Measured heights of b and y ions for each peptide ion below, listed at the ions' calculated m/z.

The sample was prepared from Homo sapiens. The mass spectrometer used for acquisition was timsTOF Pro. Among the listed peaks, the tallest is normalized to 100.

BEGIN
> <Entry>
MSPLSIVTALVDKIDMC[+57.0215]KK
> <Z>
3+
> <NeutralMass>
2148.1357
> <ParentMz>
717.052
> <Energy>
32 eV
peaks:
- 860.970 (100) [y(15)^2]
- 917.512 (87) [y(16)^2]
- 711.378 (75) [y(12)^2]
- 966.039 (75) [y(17)^2]
- 625.336 (70) [y(10)^2]
- 922.485 (68) [y(7)]
- 568.794 (57) [y(9)^2]
- 1249.664 (57) [y(10)]
- 219.080 (55) [b(2)]
- 817.454 (55) [y(14)^2]
- 1421.749 (53) [y(12)]
- 760.912 (49) [y(13)^2]
- 1009.555 (49) [y(18)^2]
- 566.279 (46) [y(4)]
- 829.449 (46) [b(8)]
- 429.217 (45) [b(4)]
- 461.746 (39) [y(7)^2]
- 629.333 (37) [b(6)]
- 660.854 (26) [y(11)^2]
- 794.390 (26) [y(6)]
- 1136.580 (23) [y(9)]
- 1037.512 (14) [y(8)]
END

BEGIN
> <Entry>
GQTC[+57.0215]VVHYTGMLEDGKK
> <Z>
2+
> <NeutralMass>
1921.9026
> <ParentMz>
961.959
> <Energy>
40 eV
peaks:
- 546.234 (100) [b(5)]
- 332.229 (58) [y(3)]
- 1347.618 (40) [b(12)]
- 576.299 (24) [y(5)]
- 1377.683 (24) [y(12)]
- 1278.615 (10) [y(11)]
- 1046.472 (9) [b(9)]
END

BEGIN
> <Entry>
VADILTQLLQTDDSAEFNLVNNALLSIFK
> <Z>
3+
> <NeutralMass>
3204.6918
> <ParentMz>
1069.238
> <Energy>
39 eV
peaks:
- 494.297 (100) [y(4)]
- 399.224 (62) [b(4)]
- 1345.784 (53) [y(12)]
- 673.396 (48) [y(12)^2]
- 1118.657 (48) [y(10)]
- 294.181 (46) [y(2)]
- 1019.588 (41) [y(9)]
- 1426.742 (39) [b(13)]
- 407.265 (38) [y(3)]
- 1095.641 (38) [b(10)]
- 854.498 (35) [b(8)]
- 1196.688 (34) [b(11)]
- 512.308 (32) [b(5)]
- 559.832 (31) [y(10)^2]
- 720.465 (30) [y(6)]
- 1176.608 (30) [y(21)^2]
- 1231.741 (28) [y(11)]
- 746.930 (28) [y(13)^2]
- 1297.179 (26) [y(23)^2]
- 741.414 (25) [b(7)]
- 905.545 (25) [y(8)]
- 811.451 (24) [y(14)^2]
- 607.381 (23) [y(5)]
- 967.582 (21) [b(9)]
- 1056.036 (19) [y(19)^2]
- 1233.150 (18) [y(22)^2]
- 613.356 (14) [b(6)]
- 1120.066 (7) [y(20)^2]
- 791.503 (6) [y(7)]
- 1492.852 (6) [y(13)]
- 1513.774 (6) [b(14)]
END

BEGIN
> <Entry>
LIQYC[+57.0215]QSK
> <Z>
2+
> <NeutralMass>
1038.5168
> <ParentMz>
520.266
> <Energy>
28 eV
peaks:
- 685.297 (100) [y(5)]
- 813.356 (82) [y(6)]
- 522.234 (53) [y(4)]
- 926.440 (50) [y(7)]
- 234.145 (39) [y(2)]
- 362.203 (36) [y(3)]
- 355.234 (34) [b(3)]
- 518.297 (9) [b(4)]
END

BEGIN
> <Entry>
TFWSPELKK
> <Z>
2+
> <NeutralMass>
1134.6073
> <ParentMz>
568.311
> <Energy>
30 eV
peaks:
- 435.203 (100) [b(3)]
- 701.419 (68) [y(6)]
- 275.208 (67) [y(2)]
- 388.292 (61) [y(3)]
- 887.499 (57) [y(7)]
- 249.123 (20) [b(2)]
- 614.387 (13) [y(5)]
END

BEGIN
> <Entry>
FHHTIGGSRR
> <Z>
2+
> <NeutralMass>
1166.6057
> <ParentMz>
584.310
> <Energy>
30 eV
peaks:
- 422.194 (100) [b(3)]
- 532.295 (82) [y(5)]
- 645.379 (73) [y(6)]
- 285.135 (55) [b(2)]
- 883.486 (52) [y(8)]
- 993.501 (27) [b(9)]
END